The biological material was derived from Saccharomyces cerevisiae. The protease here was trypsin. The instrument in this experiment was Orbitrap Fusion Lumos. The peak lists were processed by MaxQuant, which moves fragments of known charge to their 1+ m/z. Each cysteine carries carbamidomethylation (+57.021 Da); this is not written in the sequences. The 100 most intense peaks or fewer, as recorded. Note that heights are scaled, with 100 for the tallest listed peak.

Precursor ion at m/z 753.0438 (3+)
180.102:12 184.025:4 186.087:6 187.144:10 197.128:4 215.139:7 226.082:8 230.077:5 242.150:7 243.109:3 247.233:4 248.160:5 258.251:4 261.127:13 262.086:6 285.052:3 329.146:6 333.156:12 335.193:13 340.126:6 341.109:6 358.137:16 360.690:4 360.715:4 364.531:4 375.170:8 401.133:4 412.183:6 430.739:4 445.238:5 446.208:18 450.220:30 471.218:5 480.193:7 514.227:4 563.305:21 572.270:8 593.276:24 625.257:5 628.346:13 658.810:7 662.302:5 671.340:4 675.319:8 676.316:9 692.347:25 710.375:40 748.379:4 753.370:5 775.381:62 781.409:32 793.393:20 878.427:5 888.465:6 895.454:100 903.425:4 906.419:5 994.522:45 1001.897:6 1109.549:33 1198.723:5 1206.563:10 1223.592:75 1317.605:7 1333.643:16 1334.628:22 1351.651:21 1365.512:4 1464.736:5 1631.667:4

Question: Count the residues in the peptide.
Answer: Peptide length = 20 residues.

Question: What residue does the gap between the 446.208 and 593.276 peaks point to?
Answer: Taking the difference yields 147.068, in agreement with phenylalanine (F), residue mass 147.068.

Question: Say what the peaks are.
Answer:
895.45  y8
1223.59  y11
775.38  b7-18
994.52  y9
710.38  y6
1109.55  y10
781.41  y7
450.22  y4
692.35  b6
593.28  b5
1334.63  y12-17
1351.65  y12
563.31  y5
793.39  b7
446.21  b4
358.14  internal QND
1333.64  y12-18
261.13  b2
628.35  b6-64
335.19  y3
333.16  internal NAF
187.14  internal TI-28
1206.56  y11-17
375.17  b3
675.32  b6-17
215.14  internal TI
480.19  internal M[Oxidation]NAF
242.15  internal IQ
262.09  internal M[Oxidation]N
888.47  b8-18
186.09  internal NA
329.15  internal NDV
878.43  y8-17
1464.74  y13
230.08  internal ND
248.16  y2
471.22  internal IQND
197.13  b2-64
243.11  internal QN

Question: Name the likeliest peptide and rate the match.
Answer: LM[Oxidation]NAFVTIQNDVNAFIDSTK
Conf.: 99%

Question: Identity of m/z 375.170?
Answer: The ion b3 accounts for m/z 375.170: the first 3 residues (LMN), charge 1+.

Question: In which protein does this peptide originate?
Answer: DNA-directed RNA polymerase I subunit RPA190 (RPA190, P10964), residues 423 to 442.

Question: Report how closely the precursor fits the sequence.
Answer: m/z calculated: 753.0438. Resulting error: 0.0 ppm.